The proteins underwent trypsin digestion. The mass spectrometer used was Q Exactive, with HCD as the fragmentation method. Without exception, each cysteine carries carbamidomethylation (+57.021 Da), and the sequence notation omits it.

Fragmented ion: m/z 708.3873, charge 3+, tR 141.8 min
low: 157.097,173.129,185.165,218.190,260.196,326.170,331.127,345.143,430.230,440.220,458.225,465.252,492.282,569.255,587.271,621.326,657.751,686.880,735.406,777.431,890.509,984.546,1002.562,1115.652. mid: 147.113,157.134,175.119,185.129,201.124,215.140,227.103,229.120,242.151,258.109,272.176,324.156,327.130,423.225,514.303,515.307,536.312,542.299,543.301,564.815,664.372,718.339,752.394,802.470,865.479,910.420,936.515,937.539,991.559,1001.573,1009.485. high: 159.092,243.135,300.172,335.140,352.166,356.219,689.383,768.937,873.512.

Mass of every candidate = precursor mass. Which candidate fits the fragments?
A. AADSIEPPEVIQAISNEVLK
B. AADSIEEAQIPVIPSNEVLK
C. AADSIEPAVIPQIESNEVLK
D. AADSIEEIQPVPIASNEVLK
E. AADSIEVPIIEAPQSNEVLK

AADSIEPPEVIQAISNEVLK, candidate A.

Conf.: confident
Fragment annotation:
m/z 147.113: y_1
m/z 260.196: y_2
m/z 689.383: y_6
m/z 802.470: y_7
m/z 873.512: y_8
m/z 1001.573: y_9
m/z 768.937: y_14²⁺
m/z 258.109: b_3
m/z 345.143: b_4
m/z 458.225: b_5
m/z 587.271: b_6
m/z 910.420: b_9
m/z 1009.485: b_10
m/z 984.546: y_9-NH3
m/z 492.282: y_9-H2O²⁺
m/z 327.130: b_4-H2O
m/z 440.220: b_5-H2O
m/z 569.255: b_6-H2O
m/z 430.230: a_5
m/z 324.156: int. EPP
m/z 326.170: int. PEV
m/z 331.127: int. SNE
m/z 423.225: int. PPEV
m/z 536.312: int. PPEVI
m/z 664.372: int. PPEVIQ